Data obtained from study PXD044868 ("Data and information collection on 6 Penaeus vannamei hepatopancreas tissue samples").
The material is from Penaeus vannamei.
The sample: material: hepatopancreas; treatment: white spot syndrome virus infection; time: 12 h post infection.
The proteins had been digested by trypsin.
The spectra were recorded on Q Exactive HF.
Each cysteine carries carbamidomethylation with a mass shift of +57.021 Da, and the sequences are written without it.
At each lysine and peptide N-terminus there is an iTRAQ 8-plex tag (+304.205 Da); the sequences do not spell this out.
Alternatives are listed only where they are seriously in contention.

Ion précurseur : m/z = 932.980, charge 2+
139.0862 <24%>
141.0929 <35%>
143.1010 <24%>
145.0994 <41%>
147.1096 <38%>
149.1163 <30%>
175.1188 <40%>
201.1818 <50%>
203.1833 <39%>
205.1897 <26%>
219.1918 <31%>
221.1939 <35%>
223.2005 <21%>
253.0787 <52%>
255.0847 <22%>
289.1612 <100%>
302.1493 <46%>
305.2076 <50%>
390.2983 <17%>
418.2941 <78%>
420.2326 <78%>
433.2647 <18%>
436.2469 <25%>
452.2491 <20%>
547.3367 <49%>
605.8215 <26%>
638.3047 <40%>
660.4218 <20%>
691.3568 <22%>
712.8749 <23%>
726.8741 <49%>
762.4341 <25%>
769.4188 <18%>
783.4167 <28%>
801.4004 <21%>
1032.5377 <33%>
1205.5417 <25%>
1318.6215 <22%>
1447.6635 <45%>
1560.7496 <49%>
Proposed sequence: IELTIQSENEDNR (90%)
Mods: only the fixed ones
Calculated mass: 1863.9481 Da
Matched intensity: 28%
Backbone bonds with an ion: 5 of 12
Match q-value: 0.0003
From protein: Valine--tRNA ligase (C7M84_003401, A0A423TN50)
Taxon: Penaeus vannamei
Residues whose order the peaks leave open: T4-D11
Identified fragments:
* 175.1188 = y1
* 289.1612 = y2
* 390.2983 = a1
* 418.2941 = b1
* 547.3367 = b2
* 660.4218 = b3
* 1205.5417 = y10
* 1318.6215 = y11
* 1447.6635 = y12